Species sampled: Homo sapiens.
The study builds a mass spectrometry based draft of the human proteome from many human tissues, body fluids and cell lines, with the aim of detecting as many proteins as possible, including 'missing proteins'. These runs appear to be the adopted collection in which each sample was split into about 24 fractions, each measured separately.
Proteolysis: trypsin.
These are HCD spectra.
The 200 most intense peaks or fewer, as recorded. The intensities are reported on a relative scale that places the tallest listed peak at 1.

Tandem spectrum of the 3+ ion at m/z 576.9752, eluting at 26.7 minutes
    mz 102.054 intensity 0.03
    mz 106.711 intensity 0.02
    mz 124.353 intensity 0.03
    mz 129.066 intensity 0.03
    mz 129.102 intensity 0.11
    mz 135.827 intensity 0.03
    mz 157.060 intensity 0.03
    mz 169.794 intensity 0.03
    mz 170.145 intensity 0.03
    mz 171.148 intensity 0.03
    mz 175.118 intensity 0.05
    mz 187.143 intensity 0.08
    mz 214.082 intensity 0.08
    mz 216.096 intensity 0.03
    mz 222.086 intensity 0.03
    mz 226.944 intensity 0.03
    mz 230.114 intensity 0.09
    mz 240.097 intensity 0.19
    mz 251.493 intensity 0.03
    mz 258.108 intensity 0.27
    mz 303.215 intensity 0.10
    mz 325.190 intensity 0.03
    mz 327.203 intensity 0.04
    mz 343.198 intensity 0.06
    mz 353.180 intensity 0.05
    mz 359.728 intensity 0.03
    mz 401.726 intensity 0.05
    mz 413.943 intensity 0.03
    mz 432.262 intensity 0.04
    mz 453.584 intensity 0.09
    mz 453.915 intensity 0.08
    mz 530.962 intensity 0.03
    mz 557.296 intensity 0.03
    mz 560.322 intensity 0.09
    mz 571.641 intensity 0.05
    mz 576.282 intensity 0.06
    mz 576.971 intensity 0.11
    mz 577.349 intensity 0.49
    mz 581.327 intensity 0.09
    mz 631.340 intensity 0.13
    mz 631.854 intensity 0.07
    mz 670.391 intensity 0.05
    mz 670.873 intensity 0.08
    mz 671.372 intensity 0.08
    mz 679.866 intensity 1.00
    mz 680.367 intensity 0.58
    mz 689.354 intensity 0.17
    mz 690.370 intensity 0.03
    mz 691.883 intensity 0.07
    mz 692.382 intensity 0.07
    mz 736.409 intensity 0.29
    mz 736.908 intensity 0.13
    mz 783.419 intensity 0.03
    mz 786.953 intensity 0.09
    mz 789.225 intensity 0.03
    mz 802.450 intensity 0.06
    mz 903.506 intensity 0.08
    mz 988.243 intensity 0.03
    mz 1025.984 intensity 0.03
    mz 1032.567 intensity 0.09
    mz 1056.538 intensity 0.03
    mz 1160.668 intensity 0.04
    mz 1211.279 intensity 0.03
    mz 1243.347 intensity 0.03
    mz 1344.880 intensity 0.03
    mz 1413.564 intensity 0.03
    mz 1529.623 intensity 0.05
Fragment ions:
mz,ion
175.12,y1
303.22,y2
432.26,y3
560.32,y4
689.35,y5
802.45,y6
401.73,y6++
903.51,y7
631.34,y10++
679.87,y11++
453.58,y11+++
736.41,y12++
157.06,b1
258.11,b2
670.87,y11-H2O++
240.10,b2-H2O
353.18,b3-H2O
129.07,a1
230.11,a2
343.20,a3
576.97,precursor+++
327.20,internal PTK
557.30,internal PTKET
102.05,imm E
453.92,y11+++ 13C
671.37,y11-H2O++ 13C
680.37,y11++ 13C
736.91,y12++ 13C
Interpretation: (ac)-NTLPTKETIEQEKR, probability 99%
Modified residues: acetylation on the N-terminus; Monoisotopic mass: 1727.9054 Da; Protein match: Thymosin beta-10 (TMSB10, P63313); Measured neutral mass: 1727.904 Da; Order not fixed by the main ion series: T5-E7